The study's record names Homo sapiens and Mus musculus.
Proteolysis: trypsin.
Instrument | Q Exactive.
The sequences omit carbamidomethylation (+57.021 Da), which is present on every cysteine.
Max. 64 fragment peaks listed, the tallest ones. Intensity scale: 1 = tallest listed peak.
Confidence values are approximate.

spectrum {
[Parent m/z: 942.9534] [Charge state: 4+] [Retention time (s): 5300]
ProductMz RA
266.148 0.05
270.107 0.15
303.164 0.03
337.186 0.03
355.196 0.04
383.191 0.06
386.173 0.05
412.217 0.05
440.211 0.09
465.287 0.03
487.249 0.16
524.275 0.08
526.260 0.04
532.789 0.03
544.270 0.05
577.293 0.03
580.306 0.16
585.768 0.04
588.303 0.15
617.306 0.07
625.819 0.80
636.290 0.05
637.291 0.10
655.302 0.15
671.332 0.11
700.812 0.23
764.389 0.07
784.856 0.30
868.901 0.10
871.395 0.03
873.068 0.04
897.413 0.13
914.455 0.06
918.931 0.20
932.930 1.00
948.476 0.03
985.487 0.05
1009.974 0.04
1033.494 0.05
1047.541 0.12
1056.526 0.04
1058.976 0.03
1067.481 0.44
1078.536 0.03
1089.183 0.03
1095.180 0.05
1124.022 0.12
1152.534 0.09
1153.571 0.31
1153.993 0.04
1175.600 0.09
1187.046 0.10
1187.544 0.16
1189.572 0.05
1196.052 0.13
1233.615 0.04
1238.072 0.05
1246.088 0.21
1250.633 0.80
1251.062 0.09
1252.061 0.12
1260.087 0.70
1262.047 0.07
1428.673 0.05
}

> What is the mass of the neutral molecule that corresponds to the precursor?
Neutral mass: 3767.784 Da; formula: (m/z − 1.00728) × 4.

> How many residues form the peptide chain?
38 residues long.

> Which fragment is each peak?
mz,ion
932.930,b18 2+
625.819,y13 2+
1250.633,y13
1260.087,b25 2+
1067.481,b21 2+
1153.571,y12
784.856,b14 2+
700.812,b12 2+
1187.544,b24-NH3 2+
487.249,y5
580.306,internal-PPAAKD
270.107,internal-PGD
1196.052,b24 2+
897.413,b17 2+
1124.022,b22 2+
671.332,y7
1187.046,b24-H2O 2+
868.901,b16 2+
1152.534,b23 2+
1251.062,b25-H2O 2+
440.211,internal-PGDLG
617.306,y13-NH3 2+
914.455,y9
383.191,internal-PGDL
266.148,internal-PAP
985.487,y10
412.217,internal-AKDP
636.290,b11 2+
386.173,b3
1033.494,b31 3+
1009.974,b20 2+
1056.526,y11
585.768,b10 2+
1233.615,y13-NH3
303.164,y3
337.186,internal-PAPA
871.395,b7
1058.976,b21-NH3 2+
577.293,y12 2+

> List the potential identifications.
1. NRDRAEEPMATEPAPAGAPGDLGSQPPAAKDPSPSVQG (0.99)

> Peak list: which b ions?
b3, b7, b10, b11, b12, b14, b16, b17, b18, b20, b21, b22, b23, b24, b25 and b31.

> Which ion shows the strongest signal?
What appears at m/z 932.930 is b18 2+, namely the first 18 residues (NRDRAEEPMATEPAPAGA), charge 2+.